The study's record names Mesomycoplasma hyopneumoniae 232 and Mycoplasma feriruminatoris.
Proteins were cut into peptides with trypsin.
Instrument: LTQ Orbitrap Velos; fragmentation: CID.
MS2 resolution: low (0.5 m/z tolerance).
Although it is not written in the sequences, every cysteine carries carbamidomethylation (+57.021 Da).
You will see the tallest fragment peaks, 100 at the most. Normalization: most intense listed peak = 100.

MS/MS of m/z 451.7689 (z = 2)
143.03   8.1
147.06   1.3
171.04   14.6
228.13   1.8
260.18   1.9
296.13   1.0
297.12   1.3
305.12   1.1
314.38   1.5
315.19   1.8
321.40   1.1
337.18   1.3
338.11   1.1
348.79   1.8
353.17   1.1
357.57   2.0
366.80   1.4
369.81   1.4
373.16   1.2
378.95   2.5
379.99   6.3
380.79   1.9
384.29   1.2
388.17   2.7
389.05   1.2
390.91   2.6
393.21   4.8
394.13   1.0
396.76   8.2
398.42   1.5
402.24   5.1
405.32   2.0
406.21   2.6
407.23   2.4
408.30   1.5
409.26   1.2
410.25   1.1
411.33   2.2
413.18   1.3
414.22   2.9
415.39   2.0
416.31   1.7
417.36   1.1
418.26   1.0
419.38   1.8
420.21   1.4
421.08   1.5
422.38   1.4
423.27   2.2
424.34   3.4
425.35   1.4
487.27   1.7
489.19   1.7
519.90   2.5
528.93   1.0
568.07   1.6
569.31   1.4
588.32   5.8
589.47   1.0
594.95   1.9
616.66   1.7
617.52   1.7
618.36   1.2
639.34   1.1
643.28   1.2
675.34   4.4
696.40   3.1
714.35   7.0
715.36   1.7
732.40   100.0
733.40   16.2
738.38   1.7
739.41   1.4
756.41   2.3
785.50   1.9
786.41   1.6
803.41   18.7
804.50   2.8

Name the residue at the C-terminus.
It is lysine (K).

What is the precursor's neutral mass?
Mass (neutral) 901.523 Da, computed as (m/z − 1.00728) × 2.

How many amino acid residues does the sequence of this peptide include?
9 amino acid residues.

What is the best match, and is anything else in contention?
VAGSTNLIK
ID confidence: 99%

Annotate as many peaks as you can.
143.03 -> a2; 171.04 -> b2; 388.17 -> a5; 393.21 -> y8-18(2+); 402.24 -> y8(2+); 588.32 -> y5; 589.47 -> y5+i; 675.34 -> y6; 714.35 -> y7-18; 732.40 -> y7; 733.40 -> y7+i; 756.41 -> b8; 803.41 -> y8; 804.50 -> y8+i